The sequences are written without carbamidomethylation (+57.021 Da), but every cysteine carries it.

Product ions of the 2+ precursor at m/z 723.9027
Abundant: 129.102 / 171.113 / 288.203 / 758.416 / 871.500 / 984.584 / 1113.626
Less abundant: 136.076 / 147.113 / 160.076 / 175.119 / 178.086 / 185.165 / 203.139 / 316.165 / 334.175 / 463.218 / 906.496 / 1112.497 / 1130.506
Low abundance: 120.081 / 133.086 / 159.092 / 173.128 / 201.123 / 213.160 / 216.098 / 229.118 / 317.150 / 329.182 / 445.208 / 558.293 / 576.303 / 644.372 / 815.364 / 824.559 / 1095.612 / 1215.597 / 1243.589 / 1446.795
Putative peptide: (ac)-YKELINQLDIR
ID confidence: possible, 45%
Other contenders: YK(ac)ELINQLDIR (possible, 45%)
From protein: Small ribosomal subunit protein uS15c (rps15, Q3C1P7)
Measured neutral mass: 1445.791 Da
Marked peaks under the best match: {"1113.626": "y9", "288.203": "y2", "758.416": "y6", "871.500": "y7", "984.584": "y8", "463.218": "b3", "136.076": "Y immonium", "175.119": "y1", "316.165": "b2-H2O", "334.175": "b2", "178.086": "a1", "644.372": "y5", "445.208": "b3-H2O", "1446.795": "p", "558.293": "b4-H2O", "576.303": "b4", "1095.612": "y9-H2O", "317.150": "b2-NH3", "201.123": "int(LD-CO)", "229.118": "int(LD)"}

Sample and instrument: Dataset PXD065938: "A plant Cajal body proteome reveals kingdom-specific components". The sample was taken from Nicotiana benthamiana. The sample: material: leaf; extract: streptavidin-enriched biotinylated proteins; treatment: biotin labelling; method: Q Exactive HF, top7; pooled peak list. Cleaved with trypsin. Processing: isotope clusters collapsed and converted to charge 1; other peaks left as measured.